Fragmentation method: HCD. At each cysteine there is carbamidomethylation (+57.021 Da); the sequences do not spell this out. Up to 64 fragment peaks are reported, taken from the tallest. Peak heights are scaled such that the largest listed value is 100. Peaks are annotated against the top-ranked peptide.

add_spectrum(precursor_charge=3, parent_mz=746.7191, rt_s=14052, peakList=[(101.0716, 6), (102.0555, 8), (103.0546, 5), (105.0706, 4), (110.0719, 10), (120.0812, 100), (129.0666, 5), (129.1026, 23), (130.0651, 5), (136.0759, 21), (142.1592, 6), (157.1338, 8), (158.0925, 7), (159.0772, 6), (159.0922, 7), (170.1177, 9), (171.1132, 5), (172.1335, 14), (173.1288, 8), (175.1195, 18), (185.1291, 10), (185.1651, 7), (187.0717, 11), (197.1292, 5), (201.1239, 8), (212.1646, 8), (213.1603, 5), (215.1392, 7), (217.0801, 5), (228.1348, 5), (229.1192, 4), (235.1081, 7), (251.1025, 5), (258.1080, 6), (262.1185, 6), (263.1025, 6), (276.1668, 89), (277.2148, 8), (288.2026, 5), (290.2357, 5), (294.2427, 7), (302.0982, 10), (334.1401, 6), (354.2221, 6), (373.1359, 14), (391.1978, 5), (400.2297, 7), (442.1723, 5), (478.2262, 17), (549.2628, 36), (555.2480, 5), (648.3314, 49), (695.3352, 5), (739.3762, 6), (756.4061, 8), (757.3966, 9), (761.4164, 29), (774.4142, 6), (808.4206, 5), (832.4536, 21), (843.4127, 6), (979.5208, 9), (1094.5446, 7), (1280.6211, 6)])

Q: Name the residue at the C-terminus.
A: That is arginine (R).

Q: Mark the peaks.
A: 175.12 -> y1 +R, 276.17 -> y2 +T, 391.20 -> y3 +D, 478.23 -> y4 +S, 549.26 -> y5 +A, 648.33 -> y6 +V, 761.42 -> y7 +I, 832.45 -> y8 +A, 979.52 -> y9 +F, 1094.54 -> y10 +D, 1280.62 -> y12 +GE, 262.12 -> b2 +FN, 774.41 -> b8, 158.09 -> y1-NH3, 756.41 -> b8-H2O, 101.07 -> internal AG-CO, 129.07 -> internal AG, 157.13 -> internal LA-CO, 159.08 -> internal GT, 171.11 -> internal VA, 185.13 -> internal LA, 185.17 -> internal IV-CO, 187.07 -> internal GE, 197.13 -> internal TI-H2O, 213.16 -> internal IV, 215.14 -> internal TI, 217.08 -> internal DT, 235.11 -> internal DF-CO, 258.11 -> internal AGE, 263.10 -> internal DF, 302.10 -> internal GED, 334.14 -> internal DFA, 373.14 -> internal AGED, 102.06 -> imm. E, 120.08 -> imm. F

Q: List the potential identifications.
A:
- FNGGTILAIAGEDFAIVASDTR 99%

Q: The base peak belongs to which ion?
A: m/z 120.0812 is labelled imm. F, which refers to the immonium ion of phenylalanine.

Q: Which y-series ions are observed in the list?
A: y1, y2, y3, y4, y5, y6, y7, y8, y9, y10 and y12.

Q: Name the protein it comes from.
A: Proteasome subunit beta type-1 (PSMB1, P20618), residues 35 to 56.

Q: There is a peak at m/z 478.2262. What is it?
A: Peak at m/z 478.2262, assigned y4: the last 4 residues (SDTR), charge 1+.